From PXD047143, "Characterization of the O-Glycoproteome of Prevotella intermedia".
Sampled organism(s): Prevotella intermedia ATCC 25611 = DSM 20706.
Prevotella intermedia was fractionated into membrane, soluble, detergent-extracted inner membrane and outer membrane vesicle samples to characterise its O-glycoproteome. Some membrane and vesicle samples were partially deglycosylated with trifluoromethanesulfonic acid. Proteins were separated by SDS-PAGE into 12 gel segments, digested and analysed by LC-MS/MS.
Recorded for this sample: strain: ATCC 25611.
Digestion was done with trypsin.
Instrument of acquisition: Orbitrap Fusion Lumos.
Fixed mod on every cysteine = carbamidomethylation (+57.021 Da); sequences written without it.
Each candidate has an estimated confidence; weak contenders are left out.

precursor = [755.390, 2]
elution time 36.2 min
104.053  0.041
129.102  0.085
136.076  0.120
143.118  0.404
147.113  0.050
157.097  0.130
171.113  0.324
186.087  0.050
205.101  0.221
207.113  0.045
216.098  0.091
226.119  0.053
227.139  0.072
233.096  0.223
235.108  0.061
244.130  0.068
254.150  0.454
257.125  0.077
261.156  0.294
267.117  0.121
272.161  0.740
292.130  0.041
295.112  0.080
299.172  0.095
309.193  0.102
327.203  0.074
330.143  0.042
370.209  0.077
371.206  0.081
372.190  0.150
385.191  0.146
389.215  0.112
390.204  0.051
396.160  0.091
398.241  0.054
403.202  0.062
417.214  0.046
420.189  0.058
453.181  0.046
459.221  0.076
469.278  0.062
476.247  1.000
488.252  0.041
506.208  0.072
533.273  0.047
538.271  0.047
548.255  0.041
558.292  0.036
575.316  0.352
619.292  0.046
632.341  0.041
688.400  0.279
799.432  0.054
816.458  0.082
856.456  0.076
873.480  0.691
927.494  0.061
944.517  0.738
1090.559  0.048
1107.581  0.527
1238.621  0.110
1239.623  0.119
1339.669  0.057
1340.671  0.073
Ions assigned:
* 147.113 = y1 +K
* 261.156 = y2 +N
* 389.215 = y3 +Q
* 476.247 = y4 +S
* 575.316 = y5 +V
* 688.400 = y6 +L
* 816.458 = y7 +Q
* 873.480 = y8 +G
* 944.517 = y9 +A
* 1107.581 = y10 +Y
* 1238.621 = y11 +M
* 1339.669 = y12 +T
* 171.113 = b2 +GI
* 272.161 = b3 +T
* 403.202 = b4 +M
* 129.102 = y1-H2O
* 244.130 = y2-NH3
* 371.206 = y3-H2O
* 372.190 = y3-NH3
* 459.221 = y4-NH3
* 558.292 = y5-NH3
* 799.432 = y7-NH3
* 856.456 = y8-NH3
* 927.494 = y9-NH3
* 1090.559 = y10-NH3
* 254.150 = b3-H2O
* 385.191 = b4-H2O
* 548.255 = b5-H2O
* 619.292 = b6-H2O
* 143.118 = a2
* 186.087 = GQ internal
* 205.101 = TM-CO internal
* 207.113 = YA-CO internal
* 216.098 = SQ internal
* 233.096 = TM internal
* 235.108 = YA internal
* 257.125 = AGQ internal
* 267.117 = MY-CO internal
* 292.130 = YAG internal
* 295.112 = MY internal
* 299.172 = GQL internal
* 330.143 = SQN internal
* 370.209 = AGQL internal
* 396.160 = TMY internal
* 398.241 = GQLV internal
* 420.189 = YAGQ internal
* 104.053 = Imm-M
* 136.076 = Imm-Y
* 1239.623 = y11 13C
* 1340.671 = y12 13C
Sequence: GITMYAGQLVSQNK
Match probability: 99%
Modified residues: none
Chemical formula: C65H108N18O21S
Intensity explained: 91%
Cleavages seen: 12 of 13
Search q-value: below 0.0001
Order not fixed by the main ion series: G1-I2